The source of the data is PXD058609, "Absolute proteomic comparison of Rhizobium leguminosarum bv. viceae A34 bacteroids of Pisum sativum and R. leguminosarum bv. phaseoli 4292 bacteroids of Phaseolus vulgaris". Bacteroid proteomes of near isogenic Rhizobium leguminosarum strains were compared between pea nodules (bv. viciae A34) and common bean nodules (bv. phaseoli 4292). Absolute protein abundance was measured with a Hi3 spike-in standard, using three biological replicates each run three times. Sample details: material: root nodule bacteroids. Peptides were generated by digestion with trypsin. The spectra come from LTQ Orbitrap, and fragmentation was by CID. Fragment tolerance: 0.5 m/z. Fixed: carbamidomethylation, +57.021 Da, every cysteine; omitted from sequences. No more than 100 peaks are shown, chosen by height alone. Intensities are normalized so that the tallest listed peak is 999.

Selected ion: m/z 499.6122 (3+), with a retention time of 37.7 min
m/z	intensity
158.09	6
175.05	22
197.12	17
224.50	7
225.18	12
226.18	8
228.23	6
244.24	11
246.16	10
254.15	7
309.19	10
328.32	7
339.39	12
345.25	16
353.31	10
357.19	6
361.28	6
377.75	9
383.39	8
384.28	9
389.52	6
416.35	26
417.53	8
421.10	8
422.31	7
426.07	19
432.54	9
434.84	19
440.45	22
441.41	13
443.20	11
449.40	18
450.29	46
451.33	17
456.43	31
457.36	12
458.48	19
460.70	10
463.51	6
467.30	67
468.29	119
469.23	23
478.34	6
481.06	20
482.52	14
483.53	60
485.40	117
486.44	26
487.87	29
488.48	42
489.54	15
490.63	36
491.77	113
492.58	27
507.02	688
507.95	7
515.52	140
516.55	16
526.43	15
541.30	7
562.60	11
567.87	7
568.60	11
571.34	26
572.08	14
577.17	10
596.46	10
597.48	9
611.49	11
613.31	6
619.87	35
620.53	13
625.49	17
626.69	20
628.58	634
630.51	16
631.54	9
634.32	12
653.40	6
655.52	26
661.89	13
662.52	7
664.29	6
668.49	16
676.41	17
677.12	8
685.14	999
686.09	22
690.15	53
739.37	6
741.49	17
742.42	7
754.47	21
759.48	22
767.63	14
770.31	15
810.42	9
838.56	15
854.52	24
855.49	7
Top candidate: KLNEPREDVAVAR
Reliability: 0.99
Formula: C63H109N21O21 | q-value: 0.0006
Fragment matches: {"175.05": "y(1)", "416.35": "y(4)", "417.53": "y(4)+i", "467.30": "b(4)-H2O", "468.29": "b(4)-NH3", "469.23": "b(4)-NH3+i", "485.40": "b(4)", "486.44": "b(4)+i", "491.77": "b(8)^2", "507.02": "y(9)^2", "515.52": "y(5)", "516.55": "y(5)+i", "571.34": "y(10)^2", "628.58": "y(11)^2", "685.14": "y(12)^2", "759.48": "y(7)"}